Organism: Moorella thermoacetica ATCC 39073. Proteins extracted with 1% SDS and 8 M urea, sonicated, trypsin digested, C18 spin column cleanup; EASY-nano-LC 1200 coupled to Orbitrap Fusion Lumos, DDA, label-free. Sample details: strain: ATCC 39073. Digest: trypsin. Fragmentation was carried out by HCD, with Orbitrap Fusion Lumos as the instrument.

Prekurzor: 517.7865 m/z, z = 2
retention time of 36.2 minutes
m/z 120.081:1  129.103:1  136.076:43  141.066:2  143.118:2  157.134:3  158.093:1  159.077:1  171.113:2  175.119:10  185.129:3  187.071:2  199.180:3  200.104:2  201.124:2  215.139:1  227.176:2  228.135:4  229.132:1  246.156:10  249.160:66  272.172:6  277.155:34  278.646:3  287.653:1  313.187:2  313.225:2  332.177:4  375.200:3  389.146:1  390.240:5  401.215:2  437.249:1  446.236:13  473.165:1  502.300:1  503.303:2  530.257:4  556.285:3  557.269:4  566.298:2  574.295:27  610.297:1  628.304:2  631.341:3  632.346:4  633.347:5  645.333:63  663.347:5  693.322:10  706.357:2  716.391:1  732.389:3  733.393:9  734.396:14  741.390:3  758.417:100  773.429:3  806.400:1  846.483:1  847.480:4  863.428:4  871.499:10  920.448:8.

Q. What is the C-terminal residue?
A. Residue: arginine (R).

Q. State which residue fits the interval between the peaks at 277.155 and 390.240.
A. The spacing of 113.085 matches leucine or isoleucine (L/I), whose residue mass is 113.084.

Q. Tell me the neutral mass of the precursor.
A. With 1.00728 as the proton mass, (m/z − 1.00728) × 2 = 1033.558 Da.

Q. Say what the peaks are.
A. 136.08 imm(Y); 157.13 int. LA-CO; 158.09 y_1-NH3; 175.12 y_1; 185.13 int. LA; 199.18 int. LL-CO; 200.10 int. AQ; 227.18 int. LL; 229.13 y_2-NH3; 246.16 y_2; 249.16 a_2; 277.16 b_2; 278.65 y_5-H2O++; 287.65 y_5++; 313.19 int. LAQ; 375.20 y_3; 390.24 b_3; 446.24 y_4; 556.29 y_5-H2O; 557.27 y_5-NH3; 574.30 y_5; 628.30 y_6-NH3; 645.33 y_6; 741.39 y_7-NH3; 758.42 y_7; 871.50 y_8

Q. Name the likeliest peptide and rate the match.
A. YLLAQAEAR
Match confidence: 0.99
Next best: none close
Another precursor seems to contribute: LGGLYEEPR, 2+, precursor 517.27. Ions: 171.11 b_2; 228.14 b_3; 272.17 y_2; 401.22 y_3; 530.26 y_4; 693.32 y_5; 806.40 y_6; 863.43 y_7; 920.45 y_8